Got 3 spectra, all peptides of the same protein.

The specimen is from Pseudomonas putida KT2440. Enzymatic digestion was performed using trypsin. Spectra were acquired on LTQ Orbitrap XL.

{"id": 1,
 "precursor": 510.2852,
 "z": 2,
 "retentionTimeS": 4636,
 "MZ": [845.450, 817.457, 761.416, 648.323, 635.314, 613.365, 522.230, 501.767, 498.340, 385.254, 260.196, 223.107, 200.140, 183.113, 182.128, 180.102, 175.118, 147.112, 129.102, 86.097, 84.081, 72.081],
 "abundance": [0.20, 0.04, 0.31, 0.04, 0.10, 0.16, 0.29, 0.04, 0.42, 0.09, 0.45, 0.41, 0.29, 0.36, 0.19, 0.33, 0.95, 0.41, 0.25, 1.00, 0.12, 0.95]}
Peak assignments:
175.118  y1 +R
385.254  y3 +PL
498.340  y4 +L
613.365  y5 +D
522.230  b4
635.314  b5 +L
845.450  b7 +PL
223.107  a2
817.457  a7
501.767  p-NH3++
86.097  Imm-L/I
Peptide call: SYRDLPLR - secure, 99%

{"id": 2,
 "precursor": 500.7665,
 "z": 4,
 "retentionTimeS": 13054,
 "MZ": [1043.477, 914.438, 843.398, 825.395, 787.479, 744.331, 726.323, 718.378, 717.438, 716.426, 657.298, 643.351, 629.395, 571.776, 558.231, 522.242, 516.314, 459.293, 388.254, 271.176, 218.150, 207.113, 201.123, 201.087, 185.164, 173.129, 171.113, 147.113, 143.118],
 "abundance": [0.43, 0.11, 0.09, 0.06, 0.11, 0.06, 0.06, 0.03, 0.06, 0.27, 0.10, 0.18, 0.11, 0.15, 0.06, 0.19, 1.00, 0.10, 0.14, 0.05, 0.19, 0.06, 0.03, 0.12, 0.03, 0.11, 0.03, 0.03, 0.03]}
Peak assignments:
147.113  y1 +K
218.150  y2 +A
388.254  y4 +GL
459.293  y5 +A
516.314  y6 +G
629.395  y7 +I
716.426  y8 +S
558.231  b5
657.298  b6 +V
744.331  b7 +S
843.398  b8 +V
914.438  b9 +A
1043.477  b10 +E
522.242  b10++
571.776  b11++ +V
201.123  y2-NH3
726.323  b7-H2O
825.395  b8-H2O
207.113  a2
143.118  AV-CO internal
171.113  AV internal
201.087  AE internal
Peptide call: SFDHAVSVAEVAASIGAGLAK - secure, 99%

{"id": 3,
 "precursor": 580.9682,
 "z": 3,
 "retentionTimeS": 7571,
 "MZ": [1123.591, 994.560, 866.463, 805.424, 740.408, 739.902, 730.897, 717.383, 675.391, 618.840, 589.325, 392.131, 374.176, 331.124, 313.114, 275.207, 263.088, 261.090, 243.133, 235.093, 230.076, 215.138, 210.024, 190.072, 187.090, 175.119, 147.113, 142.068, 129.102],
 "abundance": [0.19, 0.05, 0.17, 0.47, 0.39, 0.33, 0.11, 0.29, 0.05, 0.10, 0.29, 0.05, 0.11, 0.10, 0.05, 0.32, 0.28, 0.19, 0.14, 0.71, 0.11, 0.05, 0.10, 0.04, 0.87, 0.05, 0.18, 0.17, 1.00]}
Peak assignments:
147.113  y1 +K
275.207  y2 +K
866.463  y7
994.560  y8 +K
1123.591  y9 +E
618.840  y10++ +I
675.391  y11++ +L
739.902  y12++ +E
805.424  y13++ +M
263.088  b2 +MM
392.131  b3 +E
129.102  y1-H2O
730.897  y12-H2O++
235.093  a2
215.138  EL-CO internal
243.133  EL internal
261.090  ME internal
374.176  MEL internal
740.408  y12++ isotope
Peptide call: MMELIEKDYDVVKK - secure, 98%

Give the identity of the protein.
Threonine--tRNA ligase (thrS, Q88K27).

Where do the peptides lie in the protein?
SFDHAVSVAEVAASIGAGLAK (13-33), MMELIEKDYDVVKK (124-137), SYRDLPLR (346-353).

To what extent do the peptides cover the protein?
The covered part amounts to 43 of 640 residues (7%).